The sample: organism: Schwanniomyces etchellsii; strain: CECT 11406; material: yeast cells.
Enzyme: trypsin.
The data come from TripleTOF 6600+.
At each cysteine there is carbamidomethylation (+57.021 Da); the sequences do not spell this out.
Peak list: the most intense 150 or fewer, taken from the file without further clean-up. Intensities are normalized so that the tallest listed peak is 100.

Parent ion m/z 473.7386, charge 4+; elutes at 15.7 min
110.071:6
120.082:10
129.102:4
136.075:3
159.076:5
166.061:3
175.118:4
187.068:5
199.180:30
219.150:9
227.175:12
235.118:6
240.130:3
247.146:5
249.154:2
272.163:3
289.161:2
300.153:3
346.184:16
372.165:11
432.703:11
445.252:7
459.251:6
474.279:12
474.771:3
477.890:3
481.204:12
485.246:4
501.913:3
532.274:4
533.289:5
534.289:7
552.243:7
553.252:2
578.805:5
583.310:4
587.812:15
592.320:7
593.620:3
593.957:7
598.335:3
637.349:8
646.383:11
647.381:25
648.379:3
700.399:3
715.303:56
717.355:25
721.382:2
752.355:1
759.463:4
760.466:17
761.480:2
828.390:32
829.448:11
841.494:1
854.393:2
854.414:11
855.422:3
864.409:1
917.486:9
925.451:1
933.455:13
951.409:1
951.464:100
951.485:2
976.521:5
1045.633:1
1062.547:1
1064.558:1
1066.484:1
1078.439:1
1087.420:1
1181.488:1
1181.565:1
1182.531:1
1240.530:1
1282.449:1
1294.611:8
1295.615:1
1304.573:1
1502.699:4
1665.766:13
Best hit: LLYAHLDDPHGQDIER (prob. 99%)
Mods: none
Molecular formula: C83H126N24O27
Matched intensity: 41%
Cleavages seen: 11 of 15
Observed mass: 1890.925 Da
Order not fixed by the main ion series: L6-D7, G11-Q12, D13-E15
What each peak is:
110.071 → immonium H
136.075 → immonium Y
175.118 → y1
199.180 → a2
227.175 → b2
372.165 → internal YAH
477.890 → y12^3
481.204 → internal HLDD
532.274 → y4
593.620 → y15^3
598.335 → b5
717.355 → y6
854.414 → y7
855.422 → y7 13C
933.455 → y8-H2O
951.464 → y8
1066.484 → y9
1294.611 → y11
1295.615 → y11 13C
1502.699 → y13
1665.766 → y14
Looks chimeric with: FVEKPVEFVGNR, charge 3, m/z 474.26; its peaks: b2 247.146, y2 289.161, y3 346.184, y4 445.252, y5 592.320, b6 700.399, b7 829.448, y8 917.486, b8 976.521